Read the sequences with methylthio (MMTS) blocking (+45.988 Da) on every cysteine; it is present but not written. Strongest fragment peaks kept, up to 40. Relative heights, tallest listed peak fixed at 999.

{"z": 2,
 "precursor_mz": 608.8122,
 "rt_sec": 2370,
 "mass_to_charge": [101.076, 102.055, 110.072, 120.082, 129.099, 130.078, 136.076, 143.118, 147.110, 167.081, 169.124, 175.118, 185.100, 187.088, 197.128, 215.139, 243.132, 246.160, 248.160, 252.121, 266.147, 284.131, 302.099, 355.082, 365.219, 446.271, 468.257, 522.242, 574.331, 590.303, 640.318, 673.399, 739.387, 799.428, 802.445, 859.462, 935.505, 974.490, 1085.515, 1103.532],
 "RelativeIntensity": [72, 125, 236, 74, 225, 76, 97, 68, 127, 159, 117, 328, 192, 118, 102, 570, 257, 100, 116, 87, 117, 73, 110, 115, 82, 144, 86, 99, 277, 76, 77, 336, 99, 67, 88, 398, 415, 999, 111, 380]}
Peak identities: 175.118 -> y1, 446.271 -> y4, 574.331 -> y5, 673.399 -> y6, 802.445 -> y7, 859.462 -> y8, 974.490 -> y9, 1103.532 -> y10, 243.132 -> b2, 1085.515 -> y10-H2O, 215.139 -> a2, 302.099 -> internal EDG, 102.055 -> Imm-E
Sequence: IEDGEVQTVAR
Conf.: 99%
Competing matches: n/a
Calculated monoisotopic mass: 1215.6095 Da; Backbone bonds with an ion: 8 of 10; From protein: Adipocyte plasma membrane-associated protein (APMAP, Q5ZIF1); Position in protein: 123-133; Species: Gallus gallus; Residues whose order the peaks leave open: T8-A10

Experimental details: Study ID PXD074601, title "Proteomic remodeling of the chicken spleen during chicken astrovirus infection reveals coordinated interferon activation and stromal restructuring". The biological material was derived from Gallus gallus. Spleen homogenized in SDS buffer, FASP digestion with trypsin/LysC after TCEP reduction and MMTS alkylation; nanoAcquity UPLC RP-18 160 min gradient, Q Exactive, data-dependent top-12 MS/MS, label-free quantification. Experimental condition: strain: specific-pathogen-free White Leghorn; material: spleen; time: 4 days post-infection. The digestion used trypsin. MS/MS acquired on Q Exactive.